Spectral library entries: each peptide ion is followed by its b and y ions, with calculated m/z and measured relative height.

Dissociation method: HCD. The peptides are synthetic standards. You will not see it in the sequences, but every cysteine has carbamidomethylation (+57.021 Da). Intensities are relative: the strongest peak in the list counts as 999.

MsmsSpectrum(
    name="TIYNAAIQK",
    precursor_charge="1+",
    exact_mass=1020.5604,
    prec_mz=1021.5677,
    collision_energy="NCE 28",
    peak_list=[(147.1128, 70, "y1"), (215.1390, 70, "b2"), (275.1714, 290, "y2"), (388.2554, 729, "y3"), (459.2926, 619, "y4"), (492.2453, 150, "b4"), (530.3297, 300, "y5"), (563.2824, 460, "b5"), (634.3195, 999, "b6"), (644.3726, 310, "y6"), (747.4036, 380, "b7"), (807.4359, 589, "y7"), (875.4622, 160, "b8")]
)

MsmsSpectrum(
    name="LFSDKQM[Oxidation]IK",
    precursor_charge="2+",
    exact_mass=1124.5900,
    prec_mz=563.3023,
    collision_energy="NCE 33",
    peak_list=[(147.1128, 500, "y1"), (260.1969, 70, "y2"), (261.1598, 360, "b2"), (332.1965, 80, "y5^2"), (389.7100, 60, "y6^2"), (407.2323, 110, "y3"), (433.2260, 509, "y7^2"), (506.7602, 679, "y8^2"), (535.2908, 230, "y4"), (663.3858, 210, "y5"), (778.4128, 200, "y6"), (865.4448, 999, "y7"), (979.4918, 40, "b8"), (1012.5132, 230, "y8")]
)

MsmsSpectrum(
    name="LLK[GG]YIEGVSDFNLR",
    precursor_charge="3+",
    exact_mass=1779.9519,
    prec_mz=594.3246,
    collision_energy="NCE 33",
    peak_list=[(175.1190, 70, "y1"), (227.1754, 70, "b2"), (288.2030, 40, "y2"), (376.1903, 20, "y6^2"), (402.2459, 110, "y3"), (469.3133, 80, "b3"), (549.3143, 460, "y4"), (632.3766, 90, "b4"), (664.3413, 280, "y5"), (745.4607, 60, "b5"), (751.3734, 999, "y6"), (777.8992, 20, "y12^2"), (850.4418, 60, "y7"), (874.5033, 30, "b6"), (907.4632, 240, "y8"), (931.5247, 120, "b7"), (1030.5931, 10, "b8"), (1036.5059, 100, "y9"), (1149.5898, 40, "y10"), (1312.6532, 20, "y11")]
)

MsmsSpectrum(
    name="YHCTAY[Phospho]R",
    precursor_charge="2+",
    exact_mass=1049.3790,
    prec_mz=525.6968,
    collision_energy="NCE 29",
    peak_list=[(175.1190, 70, "y1"), (301.1295, 719, "b2"), (444.1651, 799, "y6^2"), (461.1602, 80, "b3"), (590.2334, 240, "y4"), (750.2640, 999, "y5")]
)

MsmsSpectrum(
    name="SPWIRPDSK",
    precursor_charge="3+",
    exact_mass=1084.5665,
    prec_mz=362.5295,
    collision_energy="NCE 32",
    peak_list=[(147.1128, 400, "y1"), (185.0921, 180, "b2"), (234.1448, 999, "y2"), (301.6665, 40, "y5^2"), (358.2085, 210, "y6^2"), (446.2245, 160, "y4"), (451.2481, 320, "y7^2"), (499.7745, 40, "y8^2"), (602.3256, 300, "y5"), (715.4097, 539, "y6"), (901.4890, 280, "y7")]
)

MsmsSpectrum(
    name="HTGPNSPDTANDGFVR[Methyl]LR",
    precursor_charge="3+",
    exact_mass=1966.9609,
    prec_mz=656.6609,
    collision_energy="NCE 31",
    peak_list=[(175.1190, 70, "y1"), (239.1139, 430, "b2"), (288.2030, 20, "y2"), (296.1353, 30, "b3"), (381.2427, 490, "y6^2"), (438.7561, 10, "y7^2"), (495.7776, 10, "y8^2"), (507.2310, 10, "b5"), (531.2961, 10, "y9^2"), (581.8200, 330, "y10^2"), (594.2631, 20, "b6"), (639.3335, 30, "y11^2"), (687.8599, 190, "y12^2"), (731.3759, 110, "y13^2"), (761.4781, 160, "y6"), (806.3428, 40, "b8"), (836.9237, 250, "y15^2"), (840.8899, 20, "b16^2"), (865.4344, 999, "y16^2"), (897.4319, 10, "b17^2"), (915.9583, 519, "y17^2"), (1162.6327, 20, "y10"), (1207.4974, 50, "b12")]
)

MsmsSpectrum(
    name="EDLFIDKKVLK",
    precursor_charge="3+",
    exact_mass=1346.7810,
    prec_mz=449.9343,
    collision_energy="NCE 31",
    peak_list=[(147.1128, 230, "y1"), (244.1838, 10, "y4^2"), (245.0768, 90, "b2"), (260.1969, 140, "y2"), (308.2312, 340, "y5^2"), (358.1609, 20, "b3"), (359.2653, 100, "y3"), (365.7447, 300, "y6^2"), (422.2867, 619, "y7^2"), (487.3603, 80, "y4"), (495.8210, 999, "y8^2"), (552.3630, 210, "y9^2"), (609.8765, 110, "y10^2"), (615.4552, 130, "y5"), (730.4822, 420, "y6"), (843.5662, 130, "y7"), (990.6346, 20, "y8")]
)

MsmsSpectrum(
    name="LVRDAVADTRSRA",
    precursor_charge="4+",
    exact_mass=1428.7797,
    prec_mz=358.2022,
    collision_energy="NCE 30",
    peak_list=[(242.6475, 10, "b4^2"), (295.6721, 999, "y5^2"), (333.1881, 40, "y3"), (353.1855, 80, "y6^2"), (388.7041, 130, "y7^2"), (406.5497, 50, "y11^3"), (438.2383, 70, "y8^2"), (439.5725, 230, "y12^3"), (473.7569, 30, "y9^2"), (484.2878, 50, "b4"), (531.2703, 30, "y10^2"), (555.3250, 80, "b5"), (654.3933, 10, "b6")]
)

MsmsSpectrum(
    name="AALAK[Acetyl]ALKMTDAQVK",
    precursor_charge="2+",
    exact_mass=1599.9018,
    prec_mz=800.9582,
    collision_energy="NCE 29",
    peak_list=[(147.1128, 869, "y1"), (246.1812, 470, "y2"), (256.1656, 589, "b3"), (327.2027, 490, "b4"), (445.2769, 789, "y4"), (497.3082, 490, "b5"), (568.3453, 500, "b6"), (614.3419, 170, "b12^2"), (637.8605, 490, "y11^2"), (661.3515, 270, "y6"), (673.3790, 649, "y12^2"), (681.4294, 200, "b7"), (729.9211, 529, "y13^2"), (792.3920, 899, "y7"), (920.4870, 729, "y8"), (940.5648, 260, "b9"), (1033.5710, 799, "y9"), (1104.6082, 999, "y10"), (1156.6394, 679, "b11"), (1274.7137, 220, "y11"), (1355.7351, 180, "b13")]
)